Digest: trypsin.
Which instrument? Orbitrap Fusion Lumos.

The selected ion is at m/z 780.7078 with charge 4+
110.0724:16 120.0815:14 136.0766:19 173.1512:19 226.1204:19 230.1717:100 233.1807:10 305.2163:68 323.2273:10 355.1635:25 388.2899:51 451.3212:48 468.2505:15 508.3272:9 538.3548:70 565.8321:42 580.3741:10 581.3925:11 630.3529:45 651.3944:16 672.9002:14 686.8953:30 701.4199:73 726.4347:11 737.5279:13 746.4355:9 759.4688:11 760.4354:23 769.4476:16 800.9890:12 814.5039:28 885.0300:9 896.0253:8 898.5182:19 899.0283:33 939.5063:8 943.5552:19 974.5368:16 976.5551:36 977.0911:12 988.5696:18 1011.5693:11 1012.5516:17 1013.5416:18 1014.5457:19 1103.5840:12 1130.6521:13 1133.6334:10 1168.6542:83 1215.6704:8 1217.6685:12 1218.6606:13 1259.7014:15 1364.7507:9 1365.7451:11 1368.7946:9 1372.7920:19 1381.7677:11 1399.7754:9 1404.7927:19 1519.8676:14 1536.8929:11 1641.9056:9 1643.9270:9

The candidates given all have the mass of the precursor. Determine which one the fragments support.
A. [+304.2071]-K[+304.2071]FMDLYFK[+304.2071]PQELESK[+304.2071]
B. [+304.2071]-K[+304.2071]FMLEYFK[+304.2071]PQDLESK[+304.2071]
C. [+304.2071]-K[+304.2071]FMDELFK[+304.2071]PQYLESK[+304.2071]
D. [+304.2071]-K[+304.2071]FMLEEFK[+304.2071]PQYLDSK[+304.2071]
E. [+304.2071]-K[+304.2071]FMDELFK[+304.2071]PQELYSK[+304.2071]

Candidate E.

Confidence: very strong, 99%
Marked peaks: 120.0815 immonium F, 136.0766 immonium Y, 226.1204 internal PQ, 305.2163 whole tag, 355.1635 internal PQE, 451.3212 y1, 468.2505 internal PQEL, 508.3272 b3²⁺, 538.3548 y2, 565.8321 b4²⁺, 630.3529 b5²⁺, 651.3944 b8³⁺, 686.8953 b6²⁺, 701.4199 y3, 726.4347 b10³⁺, 737.5279 b1, 760.4354 b7²⁺, 769.4476 b11³⁺, 800.9890 y8²⁺, 814.5039 y4, 943.5552 y5, 1130.6521 b4, 1168.6542 y7, 1259.7014 b5, 1372.7920 b6, 1519.8676 b7